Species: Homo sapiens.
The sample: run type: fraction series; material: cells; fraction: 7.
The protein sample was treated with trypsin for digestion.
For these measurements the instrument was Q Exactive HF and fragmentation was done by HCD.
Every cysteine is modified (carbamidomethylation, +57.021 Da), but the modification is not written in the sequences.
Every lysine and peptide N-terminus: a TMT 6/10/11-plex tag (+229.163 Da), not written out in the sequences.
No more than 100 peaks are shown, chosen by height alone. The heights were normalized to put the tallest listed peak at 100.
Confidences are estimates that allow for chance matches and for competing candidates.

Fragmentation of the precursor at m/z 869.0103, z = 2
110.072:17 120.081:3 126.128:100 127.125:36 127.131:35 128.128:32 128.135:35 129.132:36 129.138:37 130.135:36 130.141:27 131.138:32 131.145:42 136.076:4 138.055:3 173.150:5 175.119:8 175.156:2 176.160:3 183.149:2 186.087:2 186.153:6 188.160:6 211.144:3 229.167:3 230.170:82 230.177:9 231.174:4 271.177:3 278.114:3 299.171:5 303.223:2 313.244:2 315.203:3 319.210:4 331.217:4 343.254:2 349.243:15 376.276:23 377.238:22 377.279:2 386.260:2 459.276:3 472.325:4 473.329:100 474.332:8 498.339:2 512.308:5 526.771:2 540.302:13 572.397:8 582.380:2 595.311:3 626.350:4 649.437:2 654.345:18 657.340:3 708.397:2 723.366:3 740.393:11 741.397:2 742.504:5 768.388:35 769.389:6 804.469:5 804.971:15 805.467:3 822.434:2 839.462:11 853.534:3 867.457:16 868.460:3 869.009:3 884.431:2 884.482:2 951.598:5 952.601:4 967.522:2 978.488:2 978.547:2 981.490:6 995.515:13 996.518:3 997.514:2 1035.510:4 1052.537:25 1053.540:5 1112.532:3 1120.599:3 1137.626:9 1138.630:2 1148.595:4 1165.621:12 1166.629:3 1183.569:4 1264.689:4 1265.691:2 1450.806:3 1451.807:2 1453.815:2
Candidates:
1) FYNNVQGLVPK: 99%
PTMs: only the fixed ones
Elemental formula: C76[13C]8H131N17[15N]2O20
Error: +1.9 ppm
Intensity explained: 81%
Bond coverage: 9 of 10
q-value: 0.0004
Source protein: Protein RRP5 homolog (PDCD11, Q14690)
Position in protein: 561-571
Species: Homo sapiens
Peak annotations:
- immonium F, 120.081
- reporter, 126.128
- reporter, 127.125
- reporter, 127.131
- reporter, 128.128
- reporter, 128.135
- reporter, 129.132
- reporter, 129.138
- reporter, 130.135
- reporter, 130.141
- reporter, 131.138
- reporter, 131.145
- immonium Y, 136.076
- int. QG, 186.087
- tag ion, 230.170
- tag ion iso1, 231.174
- int. YN, 278.114
- int. QGL, 299.171
- a1, 349.243
- y1, 376.276
- b1, 377.238
- y1 iso1, 377.279
- y2, 473.329
- y2 iso1, 474.332
- a2, 512.308
- b2, 540.302
- y3, 572.397
- a3, 626.350
- b3, 654.345
- a4, 740.393
- a4 iso1, 741.397
- y5, 742.504
- b4, 768.388
- b4 iso1, 769.389
- y6-17, 853.534
- precursor^2+, 869.009
- a6, 967.522
- b6-17, 978.488
- b6, 995.515
- b6 iso1, 996.518
- b6 iso2, 997.514
- b7-17, 1035.510
- b7, 1052.537
- b7 iso1, 1053.540
- a8, 1137.626
- a8 iso1, 1138.630
- b8-17, 1148.595
- b8, 1165.621
- b8 iso1, 1166.629
- b9, 1264.689
- b9 iso1, 1265.691